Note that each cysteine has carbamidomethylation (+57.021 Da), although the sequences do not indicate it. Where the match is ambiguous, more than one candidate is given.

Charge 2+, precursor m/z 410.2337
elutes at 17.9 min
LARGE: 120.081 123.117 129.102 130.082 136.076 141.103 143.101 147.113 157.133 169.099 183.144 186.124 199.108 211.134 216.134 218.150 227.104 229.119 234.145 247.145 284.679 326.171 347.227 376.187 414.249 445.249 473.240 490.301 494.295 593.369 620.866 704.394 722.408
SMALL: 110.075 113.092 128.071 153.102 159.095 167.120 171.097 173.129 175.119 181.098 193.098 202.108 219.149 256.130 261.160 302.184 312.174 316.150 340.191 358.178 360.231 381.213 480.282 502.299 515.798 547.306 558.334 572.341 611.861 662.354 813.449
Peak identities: y1+ +K 147.113, y2+ +S 234.145, y3+ +L 347.227, y4+ +F 494.295, y5+ +V 593.369, y6+ +E 722.408, b2+ +PE 227.104, b3+ +V 326.171, b4+ +F 473.240, y1-H2O+ 129.102, y2-H2O+ 216.134, y6-H2O+ 704.394, a2+ 199.108, a4+ 445.249, int VF-CO 219.149, int EV 229.119, int VF 247.145, int FL 261.160, int EVF-H2O 358.178, int VFL 360.231, int EVF 376.187, imm F 120.081
Plausible peptides:
1. PEVFLSK (near certain, 99%)
Molecular formula: C39H62N8O11
Monoisotopic mass: 818.4538 Da
Cleavages seen: 6 of 6
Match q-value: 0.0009
Species: Homo sapiens
Neutral mass: 818.453 Da
Cleavage: one end was not made by the enzyme
Order not fixed by the main ion series: none

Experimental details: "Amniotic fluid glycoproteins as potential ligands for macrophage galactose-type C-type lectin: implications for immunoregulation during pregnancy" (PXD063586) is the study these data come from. Taxonomy: Homo sapiens. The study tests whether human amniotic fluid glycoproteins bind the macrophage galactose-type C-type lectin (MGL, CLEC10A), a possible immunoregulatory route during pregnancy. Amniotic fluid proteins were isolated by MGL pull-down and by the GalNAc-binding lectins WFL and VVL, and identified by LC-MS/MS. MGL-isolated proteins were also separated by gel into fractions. Experimental condition: material: amniotic fluid. The protease used was trypsin. Note that the instrument was Orbitrap Exploris 480.